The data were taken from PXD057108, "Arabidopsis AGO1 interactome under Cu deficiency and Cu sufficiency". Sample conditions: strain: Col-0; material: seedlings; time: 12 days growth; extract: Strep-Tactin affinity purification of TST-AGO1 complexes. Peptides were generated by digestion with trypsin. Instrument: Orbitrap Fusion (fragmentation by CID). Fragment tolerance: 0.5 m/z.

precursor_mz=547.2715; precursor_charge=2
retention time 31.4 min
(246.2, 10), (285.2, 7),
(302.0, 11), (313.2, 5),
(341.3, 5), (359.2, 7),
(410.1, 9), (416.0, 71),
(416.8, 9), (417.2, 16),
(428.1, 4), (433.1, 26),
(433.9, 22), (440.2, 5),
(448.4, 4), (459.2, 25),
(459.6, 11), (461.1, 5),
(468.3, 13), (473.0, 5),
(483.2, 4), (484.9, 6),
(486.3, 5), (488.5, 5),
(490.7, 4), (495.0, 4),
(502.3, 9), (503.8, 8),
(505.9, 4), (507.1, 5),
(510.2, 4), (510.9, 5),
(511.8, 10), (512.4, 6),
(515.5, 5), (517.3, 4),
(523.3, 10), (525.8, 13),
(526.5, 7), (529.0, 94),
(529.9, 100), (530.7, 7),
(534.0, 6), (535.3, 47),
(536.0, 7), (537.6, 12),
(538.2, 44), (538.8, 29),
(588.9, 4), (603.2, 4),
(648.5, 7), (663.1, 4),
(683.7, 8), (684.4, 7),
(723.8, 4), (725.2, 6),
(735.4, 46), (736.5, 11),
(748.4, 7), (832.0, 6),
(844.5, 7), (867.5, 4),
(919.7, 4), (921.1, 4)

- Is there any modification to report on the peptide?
  Yes: carbamidomethylation on C7.

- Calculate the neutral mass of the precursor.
  1092.528 Da; that is (m/z − 1.00728) times 2.

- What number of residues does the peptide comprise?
  Length: 10 residues.

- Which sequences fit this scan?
  ASSLSIC[+57.0215]EAR, 99%

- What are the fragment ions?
  y4 = 535.3, y5 +I = 648.5, y6 +S = 735.4, y8++ +SL = 468.3, y9++ +S = 511.8, b4 = 359.2, y4-H2O = 517.3, y7-H2O++ = 416.0, b4-H2O = 341.3, b5-H2O = 428.1, b3 or y2 = 246.2, precursor-H2O++ = 538.2, y6 iso1 = 736.5

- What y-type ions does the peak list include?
  y4, y5, y6, y8 and y9.

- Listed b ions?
  b4.

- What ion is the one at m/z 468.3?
  m/z 468.3 is due to y8++, that is, the last 8 residues (SLSICEAR), charge 2+.